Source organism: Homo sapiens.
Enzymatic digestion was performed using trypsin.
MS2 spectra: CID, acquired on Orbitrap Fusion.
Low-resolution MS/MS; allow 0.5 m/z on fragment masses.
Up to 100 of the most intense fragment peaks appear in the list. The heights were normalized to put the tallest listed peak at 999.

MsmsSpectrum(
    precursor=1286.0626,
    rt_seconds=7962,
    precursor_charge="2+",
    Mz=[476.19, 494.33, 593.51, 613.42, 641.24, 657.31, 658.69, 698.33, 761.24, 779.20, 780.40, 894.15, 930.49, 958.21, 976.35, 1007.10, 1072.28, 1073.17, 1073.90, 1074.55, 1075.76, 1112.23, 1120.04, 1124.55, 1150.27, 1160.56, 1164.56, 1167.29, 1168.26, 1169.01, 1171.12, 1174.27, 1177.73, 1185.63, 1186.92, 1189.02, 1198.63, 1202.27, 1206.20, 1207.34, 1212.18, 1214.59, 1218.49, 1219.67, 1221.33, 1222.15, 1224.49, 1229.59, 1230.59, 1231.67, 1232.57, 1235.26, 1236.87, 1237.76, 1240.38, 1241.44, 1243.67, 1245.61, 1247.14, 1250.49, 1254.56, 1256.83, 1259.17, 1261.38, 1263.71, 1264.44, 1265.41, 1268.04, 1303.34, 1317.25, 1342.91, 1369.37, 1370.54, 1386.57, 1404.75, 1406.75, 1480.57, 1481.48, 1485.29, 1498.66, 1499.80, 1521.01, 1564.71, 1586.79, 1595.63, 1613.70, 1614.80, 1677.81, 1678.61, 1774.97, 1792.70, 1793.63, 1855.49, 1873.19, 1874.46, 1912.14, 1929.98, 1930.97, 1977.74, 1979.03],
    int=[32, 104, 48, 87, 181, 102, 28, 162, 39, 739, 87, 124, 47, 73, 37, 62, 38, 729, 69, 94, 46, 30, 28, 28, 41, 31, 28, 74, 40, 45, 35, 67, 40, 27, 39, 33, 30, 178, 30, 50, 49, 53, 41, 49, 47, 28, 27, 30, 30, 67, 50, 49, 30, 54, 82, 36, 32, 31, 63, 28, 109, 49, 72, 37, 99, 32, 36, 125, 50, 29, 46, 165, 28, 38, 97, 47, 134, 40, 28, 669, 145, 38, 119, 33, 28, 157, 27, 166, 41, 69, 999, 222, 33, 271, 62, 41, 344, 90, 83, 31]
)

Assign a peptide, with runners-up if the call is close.
[TMT6plex]-TYFGPYDETTC[Carbamidomethyl]IDWTDDSR
Probability correct: 0.99

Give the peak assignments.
[(779.20, "y6"), (894.15, "y7"), (1167.29, "y9"), (1369.37, "y11"), (1498.66, "y12"), (1613.70, "y13"), (494.33, "b2"), (641.24, "b3"), (698.33, "b4"), (1073.17, "b7"), (1202.27, "b8"), (1404.75, "b10"), (1564.71, "b11"), (1677.81, "b12"), (1792.70, "b13"), (761.24, "y6-H2O"), (1250.49, "y10-H2O"), (1480.57, "y12-H2O"), (1595.63, "y13-H2O"), (476.19, "b2-H2O"), (1386.57, "b10-H2O"), (613.42, "a3"), (930.49, "a6"), (1168.26, "y9 isotope"), (1370.54, "y11 isotope"), (1499.80, "y12 isotope"), (1614.80, "y13 isotope"), (1793.63, "b13 isotope")]

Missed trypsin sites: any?
Missed cleavages: none.

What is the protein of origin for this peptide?
Periodic tryptophan protein 2 homolog (PWP2, Q15269), residues 139 to 157.